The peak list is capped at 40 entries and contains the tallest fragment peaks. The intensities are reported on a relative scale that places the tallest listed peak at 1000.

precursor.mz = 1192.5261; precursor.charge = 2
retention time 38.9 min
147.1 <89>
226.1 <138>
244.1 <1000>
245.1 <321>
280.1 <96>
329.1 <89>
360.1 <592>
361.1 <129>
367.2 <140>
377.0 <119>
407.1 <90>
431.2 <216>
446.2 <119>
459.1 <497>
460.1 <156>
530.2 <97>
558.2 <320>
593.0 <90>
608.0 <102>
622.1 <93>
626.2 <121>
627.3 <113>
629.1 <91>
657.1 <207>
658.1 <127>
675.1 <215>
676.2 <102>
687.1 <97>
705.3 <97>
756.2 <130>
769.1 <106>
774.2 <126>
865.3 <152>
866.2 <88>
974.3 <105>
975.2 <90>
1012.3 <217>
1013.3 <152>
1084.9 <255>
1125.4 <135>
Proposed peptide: DTPM[Oxidation]DVVEAADVIFC[Carbamidomethyl]C[Carbamidomethyl]VSDPK
ID confidence: confident, 99%
PTMs: oxidation on M4, carbamidomethylation on C15 and carbamidomethylation on C16
Precursor error: -0.2 ppm
Intensity explained: 48%
Backbone bonds with an ion: 10 of 20
Protein match: Cytokine-like nuclear factor N-PAC (Ndf, Q8T079)
Protein's organism: Drosophila melanogaster
Peak identities: y1+ (147.1); y2-H2O+ (226.1); y2+ (244.1); y4+ (446.2); b5-H2O+ (558.2); b6-H2O+ (657.1); b6+ (675.1); b6+ 13C (676.2); y6-H2O+ (687.1); y6+ (705.3); b7-H2O+ (756.2); b7+ (774.2); y7+ (865.3); y7+ 13C (866.2); b9+ (974.3); y8+ (1012.3); y8+ 13C (1013.3); y9+ (1125.4)

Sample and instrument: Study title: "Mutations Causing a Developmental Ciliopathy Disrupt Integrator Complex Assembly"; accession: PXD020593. Species listed for the study: Drosophila melanogaster and Homo sapiens. The enzyme used for digestion was trypsin. The mass spectrometer used for acquisition was Orbitrap Fusion. Fragment m/z values are accurate only to about 0.5.